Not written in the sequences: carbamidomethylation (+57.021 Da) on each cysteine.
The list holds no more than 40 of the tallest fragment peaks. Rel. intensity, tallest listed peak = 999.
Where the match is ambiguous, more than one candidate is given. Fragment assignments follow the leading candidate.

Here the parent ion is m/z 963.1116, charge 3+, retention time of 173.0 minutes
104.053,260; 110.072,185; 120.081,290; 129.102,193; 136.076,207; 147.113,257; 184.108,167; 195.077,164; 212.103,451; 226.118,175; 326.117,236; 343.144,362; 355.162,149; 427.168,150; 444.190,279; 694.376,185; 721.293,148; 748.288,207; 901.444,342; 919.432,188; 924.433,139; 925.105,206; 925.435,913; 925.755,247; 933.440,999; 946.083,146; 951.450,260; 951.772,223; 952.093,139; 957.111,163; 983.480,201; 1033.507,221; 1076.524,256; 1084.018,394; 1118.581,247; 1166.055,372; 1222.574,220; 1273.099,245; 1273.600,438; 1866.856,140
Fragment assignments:
ion	m/z
y1+ +K	147.113
y5+	694.376
y9+	1118.581
y15++	933.440
y17++ +TV	1033.507
y18++ +T	1084.018
y20++ +NY	1222.574
y21++ +T	1273.099
y23+++ +PM	925.105
b2+ +NP	212.103
b3+ +M	343.144
b4+ +T	444.190
b6+ +NY	721.293
y1-H2O+	129.102
y15-CH4SO++	901.444
y15-H2O++	924.433
b2-NH3+	195.077
b3-NH3+	326.117
b4-NH3+	427.168
a2+	184.108
parent-H2O+++	957.111
internal PQ	226.118
internal PQE	355.162
immonium M	104.053
immonium H	110.072
immonium F	120.081
immonium Y	136.076
y21++ iso1	1273.600
Call: NPMTNYTTVPQEFMDHSISPFM[+15.9949]RK [very likely]
PTMs: oxidation on M22
Chemical formula: C126H191N33O39S3
Share of listed intensity explained: 69%
Bonds covered: 10 of 23
Protein match: Sulfotransferase 1A1 (SULT1A1, P50225)
Residues: 235-258
Neutral mass: 2886.313 Da
Order taken from the database: N5-Y6, T8-V9, P10-D15, H16-S19, P20-R23

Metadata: The material is from Homo sapiens. Recorded for this sample: method: Q Exactive, LC-MS/MS. Proteins were proteolysed with trypsin. Precursor fragmentation: HCD.